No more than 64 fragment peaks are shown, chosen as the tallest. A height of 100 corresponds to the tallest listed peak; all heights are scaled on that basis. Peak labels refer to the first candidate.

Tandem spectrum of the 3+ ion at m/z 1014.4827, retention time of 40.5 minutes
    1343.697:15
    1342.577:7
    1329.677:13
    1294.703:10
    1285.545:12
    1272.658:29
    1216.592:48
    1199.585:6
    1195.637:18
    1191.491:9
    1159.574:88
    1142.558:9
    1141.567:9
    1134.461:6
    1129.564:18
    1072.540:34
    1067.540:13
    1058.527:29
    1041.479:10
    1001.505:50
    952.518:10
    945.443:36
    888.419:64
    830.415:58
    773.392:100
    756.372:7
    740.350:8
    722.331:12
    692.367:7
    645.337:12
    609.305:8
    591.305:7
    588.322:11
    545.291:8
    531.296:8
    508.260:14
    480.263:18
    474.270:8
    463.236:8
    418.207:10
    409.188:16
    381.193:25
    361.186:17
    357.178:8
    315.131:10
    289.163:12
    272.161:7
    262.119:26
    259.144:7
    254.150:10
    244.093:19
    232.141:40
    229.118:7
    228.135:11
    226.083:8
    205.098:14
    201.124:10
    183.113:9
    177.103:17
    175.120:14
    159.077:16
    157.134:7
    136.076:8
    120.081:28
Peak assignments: nothing assigned
Candidates, best first: no confident match

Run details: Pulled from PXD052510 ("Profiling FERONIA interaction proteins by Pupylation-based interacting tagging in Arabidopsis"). In terms of species, the sample is from Arabidopsis thaliana. Experimental condition: strain: Col-0; extract: anti-FLAG immunoprecipitation of pupylated proteins. The digest was prepared with trypsin. Fragmentation by HCD; spectra measured on Orbitrap Fusion Lumos.